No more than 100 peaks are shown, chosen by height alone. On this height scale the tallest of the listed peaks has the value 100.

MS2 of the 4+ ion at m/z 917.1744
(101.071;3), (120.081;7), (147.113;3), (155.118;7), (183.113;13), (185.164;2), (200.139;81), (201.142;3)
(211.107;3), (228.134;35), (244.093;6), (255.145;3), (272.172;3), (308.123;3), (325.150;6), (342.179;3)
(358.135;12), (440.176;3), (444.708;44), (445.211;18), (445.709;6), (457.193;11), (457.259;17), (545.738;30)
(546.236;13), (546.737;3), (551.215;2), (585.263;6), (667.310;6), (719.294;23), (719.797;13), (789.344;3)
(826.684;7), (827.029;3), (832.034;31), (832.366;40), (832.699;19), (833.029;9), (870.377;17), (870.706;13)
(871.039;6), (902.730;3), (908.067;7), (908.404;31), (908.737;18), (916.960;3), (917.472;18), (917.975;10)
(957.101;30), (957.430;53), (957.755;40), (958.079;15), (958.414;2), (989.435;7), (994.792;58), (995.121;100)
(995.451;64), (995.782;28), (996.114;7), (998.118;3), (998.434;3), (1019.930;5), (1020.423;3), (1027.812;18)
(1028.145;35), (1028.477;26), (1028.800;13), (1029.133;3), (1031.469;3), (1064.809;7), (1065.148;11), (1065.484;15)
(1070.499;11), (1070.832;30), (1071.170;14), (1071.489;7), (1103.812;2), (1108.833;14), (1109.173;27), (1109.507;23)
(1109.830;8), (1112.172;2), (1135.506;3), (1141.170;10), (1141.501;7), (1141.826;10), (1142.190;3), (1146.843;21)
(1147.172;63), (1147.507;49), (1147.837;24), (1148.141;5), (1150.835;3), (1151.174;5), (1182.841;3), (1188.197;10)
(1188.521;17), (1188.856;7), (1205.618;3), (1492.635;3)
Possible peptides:
1) NLNDQVLFIDQGNRPLFEDMTDSDC[+57.0215]RDNAPR	99%
Monoisotopic mass: 3664.6635 Da; Mass error: +1.4 ppm; Intensity explained: 76%; Species: Homo sapiens; Measured neutral mass: 3664.668 Da; Order not fixed by the main ion series: N1-L2, D4-Q5, G12-R14, P15-D19, M20-D22, S23-D24, C25-D27, N28-A29, P30-R31
What each peak is:
- y2, 272.172
- y4, 457.259
- y7++, 444.708
- y9++, 545.738
- y12++, 719.294
- y17++, 1019.930
- y20+++, 789.344
- y21+++, 832.034
- y22+++, 870.377
- y23+++, 908.067
- y24+++, 957.101
- y25+++, 994.792
- y26+++, 1027.812
- y28+++, 1108.833
- y29+++, 1146.843
- b2, 228.134
- b3, 342.179
- b5, 585.263
- b27+++, 1070.499
- y2-NH3, 255.145
- b2-NH3, 211.107
- b3-NH3, 325.150
- b4-NH3, 440.176
- b6-NH3, 667.310
- a2, 200.139
- internal DQ, 244.093
- internal NDQ, 358.135
- immonium Q, 101.071
- immonium F, 120.081
- a2 isotope, 201.142
- y7++ isotope, 445.211
- y7++ 2nd isotope, 445.709
- y9++ isotope, 546.236
- y9++ 2nd isotope, 546.737
- y12++ isotope, 719.797
- y21+++ isotope, 832.366
- y21+++ 2nd isotope, 832.699
- y21+++ 3rd isotope, 833.029
- y22+++ isotope, 870.706
- y22+++ 2nd isotope, 871.039
- y24+++ isotope, 957.430
- y25+++ isotope, 995.121
- y25+++ 2nd isotope, 995.451
- y25+++ 3rd isotope, 995.782
- y17++ isotope, 1020.423
- y26+++ isotope, 1028.145
- y26+++ 2nd isotope, 1028.477
- b27+++ isotope, 1070.832
- b27+++ 2nd isotope, 1071.170
- y28+++ isotope, 1109.173
- y28+++ 2nd isotope, 1109.507
- y29+++ isotope, 1147.172
- y29+++ 2nd isotope, 1147.507
- y29+++ 3rd isotope, 1147.837

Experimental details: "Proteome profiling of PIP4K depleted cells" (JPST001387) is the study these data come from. Source organism: Homo sapiens. Recorded for this sample: strain: U2OS; material: cells. Peptides were produced with trypsin as the protease. Instrument used: Q Exactive.